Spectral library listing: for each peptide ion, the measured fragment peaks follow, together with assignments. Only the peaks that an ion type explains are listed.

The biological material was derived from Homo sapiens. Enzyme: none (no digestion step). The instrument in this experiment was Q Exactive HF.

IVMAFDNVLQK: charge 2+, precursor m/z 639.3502
101.071 7 immonium Q
104.053 22 immonium M
120.081 32 immonium F
129.102 55 y1-18
130.086 7 y1-17
147.113 7 y1
175.090 13 int. MA-28
185.164 100 a2
186.123 3 int. NV-28
203.085 10 int. MA
203.121 6 int. VM-28
213.159 54 b2
214.118 3 int. NV
231.116 6 int. VM
242.149 4 int. LQ
257.160 7 y2-18
258.144 8 y2-17
275.171 10 y2
329.144 9 int. DNV
344.198 7 b3
388.255 18 y3
476.209 4 int. FDNV
487.320 5 y4
601.362 8 y5
716.387 9 y6
863.458 17 y7
934.498 17 y8
1065.531 18 y9
Probability: 0.99

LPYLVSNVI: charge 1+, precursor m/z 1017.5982
72.081 7 immonium V
86.097 18 immonium L/I
87.056 3 immonium N
136.075 24 immonium Y
183.149 11 a2
186.123 2 int. NV-28
202.082 7 int. SN
211.144 22 b2
213.160 4 y2-18
214.118 2 int. NV
233.128 15 int. PY-28
249.159 4 int. YL-28
261.123 39 int. PY
277.154 7 int. YL
301.149 13 int. VSN
346.212 4 a3
374.206 100 b3
376.223 3 int. YLV
400.218 4 int. VSNV
414.234 4 y4-18
459.296 19 a4
473.275 22 int. PYLV
487.291 26 b4
513.303 2 y5-18
558.363 12 a5
560.306 3 int. PYLVS
586.360 9 b5
655.382 3 b6-18
673.389 2 b6
674.346 3 int. PYLVSN
769.421 3 b7-18
787.435 4 b7
886.499 2 b8
Probability: 0.99

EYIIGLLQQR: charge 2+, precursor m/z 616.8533
86.096 100 immonium L/I
101.071 2 immonium Q
102.055 6 a1
136.075 21 immonium Y
171.112 4 int. IG
175.118 9 y1
265.117 50 a2
275.101 11 b2-18
284.194 6 int. IIG
293.111 50 b2
303.175 6 y2
388.184 7 b3-18
406.193 7 b3
414.210 3 y3-17
431.234 10 y3
544.317 17 y4
657.398 6 y5
697.391 5 y6-17
714.421 72 y6
827.503 42 y7
Probability: 0.99